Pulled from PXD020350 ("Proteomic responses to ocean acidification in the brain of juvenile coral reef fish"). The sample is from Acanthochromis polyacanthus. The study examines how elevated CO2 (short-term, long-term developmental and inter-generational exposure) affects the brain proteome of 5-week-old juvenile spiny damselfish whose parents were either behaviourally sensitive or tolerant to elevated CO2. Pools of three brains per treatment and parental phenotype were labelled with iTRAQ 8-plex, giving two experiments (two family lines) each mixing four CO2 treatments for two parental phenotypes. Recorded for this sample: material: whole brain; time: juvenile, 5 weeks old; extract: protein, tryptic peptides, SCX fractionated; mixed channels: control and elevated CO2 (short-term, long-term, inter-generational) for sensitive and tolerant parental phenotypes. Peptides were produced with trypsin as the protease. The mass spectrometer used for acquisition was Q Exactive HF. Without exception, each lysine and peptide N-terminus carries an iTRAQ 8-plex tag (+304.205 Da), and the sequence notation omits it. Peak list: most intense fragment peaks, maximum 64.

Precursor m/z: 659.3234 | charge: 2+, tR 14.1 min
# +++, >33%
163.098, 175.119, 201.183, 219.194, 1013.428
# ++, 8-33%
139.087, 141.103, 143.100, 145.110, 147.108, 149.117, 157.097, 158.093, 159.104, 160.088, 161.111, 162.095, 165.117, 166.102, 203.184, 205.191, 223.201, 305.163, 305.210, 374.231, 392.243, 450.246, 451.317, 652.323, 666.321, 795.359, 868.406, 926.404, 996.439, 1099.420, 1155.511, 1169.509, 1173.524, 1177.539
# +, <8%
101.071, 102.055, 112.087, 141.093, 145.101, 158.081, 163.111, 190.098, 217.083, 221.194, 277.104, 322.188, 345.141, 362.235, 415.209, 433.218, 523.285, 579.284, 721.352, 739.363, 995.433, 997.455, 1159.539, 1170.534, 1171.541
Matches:
1) SMESEQFR (99%)
Mods: only the fixed ones
Elemental formula: C48[13C]7H88N15[15N]O19S
Monoisotopic mass: 1316.6338 Da
Precursor mass error: -1.1 ppm
Matched intensity: 29%
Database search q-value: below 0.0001
Source protein: Leukotriene A(4) hydrolase (A0A3Q1FZF3)
Residues the ladder does not order: none
Peak labels: {"y1 +R": 175.12, "y2 +F": 322.19, "y3 +Q": 450.25, "y4 +E": 579.28, "y5 +S": 666.32, "y6 +E": 795.36, "y7 +M": 926.40, "b1 +S": 392.24, "b2 +M": 523.29, "b3 +E": 652.32, "b4 +S": 739.36, "b5 +E": 868.41, "y1-NH3": 158.09, "y2-NH3": 305.16, "y3-NH3": 433.22, "b4-H2O": 721.35, "SEQ internal": 345.14, "Q immonium": 101.07, "E immonium": 102.06, "R-NH3 immonium": 112.09, "whole tag": 305.21}